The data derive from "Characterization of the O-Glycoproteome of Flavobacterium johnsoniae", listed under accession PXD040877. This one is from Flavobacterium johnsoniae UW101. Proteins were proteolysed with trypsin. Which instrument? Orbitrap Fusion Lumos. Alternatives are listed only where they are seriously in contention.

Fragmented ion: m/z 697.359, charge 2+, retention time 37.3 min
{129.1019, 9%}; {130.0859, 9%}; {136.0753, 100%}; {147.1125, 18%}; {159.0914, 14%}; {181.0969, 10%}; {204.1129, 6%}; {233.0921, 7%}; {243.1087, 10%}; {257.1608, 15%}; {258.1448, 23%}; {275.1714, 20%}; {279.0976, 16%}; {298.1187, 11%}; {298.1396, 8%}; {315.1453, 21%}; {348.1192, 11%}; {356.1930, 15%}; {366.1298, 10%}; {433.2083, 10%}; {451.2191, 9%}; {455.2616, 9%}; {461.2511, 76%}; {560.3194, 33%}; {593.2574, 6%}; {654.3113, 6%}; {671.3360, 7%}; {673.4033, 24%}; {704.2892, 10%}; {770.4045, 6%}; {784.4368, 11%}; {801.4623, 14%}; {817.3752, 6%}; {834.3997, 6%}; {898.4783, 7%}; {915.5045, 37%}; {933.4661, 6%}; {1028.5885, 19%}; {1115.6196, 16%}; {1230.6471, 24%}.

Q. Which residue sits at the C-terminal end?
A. K, lysine.

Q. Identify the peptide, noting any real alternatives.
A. YN(deam)SLNQLVWQK, probability 0.99

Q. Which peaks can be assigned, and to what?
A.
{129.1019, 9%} y1-H2O; {130.0859, 9%} y1-NH3; {136.0753, 100%} Imm-Y; {147.1125, 18%} y1; {159.0914, 14%} Imm-W; {181.0969, 10%} unknown; {204.1129, 6%} unknown; {233.0921, 7%} unknown; {243.1087, 10%} NQ internal; {257.1608, 15%} y2-H2O; {258.1448, 23%} y2-NH3; {275.1714, 20%} y2; {279.0976, 16%} b2; {298.1187, 11%} unknown; {298.1396, 8%} unknown; {315.1453, 21%} WQ internal; {348.1192, 11%} b3-H2O; {356.1930, 15%} LNQ internal; {366.1298, 10%} b3; {433.2083, 10%} unknown; {451.2191, 9%} unknown; {455.2616, 9%} NQLV internal; {461.2511, 76%} y3; {560.3194, 33%} y4; {593.2574, 6%} b5; {654.3113, 6%} unknown; {671.3360, 7%} unknown; {673.4033, 24%} y5; {704.2892, 10%} b6-NH3; {770.4045, 6%} unknown; {784.4368, 11%} y6-NH3; {801.4623, 14%} y6; {817.3752, 6%} b7-NH3; {834.3997, 6%} b7; {898.4783, 7%} y7-NH3; {915.5045, 37%} y7; {933.4661, 6%} b8; {1028.5885, 19%} y8; {1115.6196, 16%} y9; {1230.6471, 24%} y10.

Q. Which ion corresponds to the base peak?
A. The m/z 136.0753 peak is Imm-Y, meaning the immonium ion of tyrosine.

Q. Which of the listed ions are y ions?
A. y1, y2, y3, y4, y5, y6, y7, y8, y9 and y10.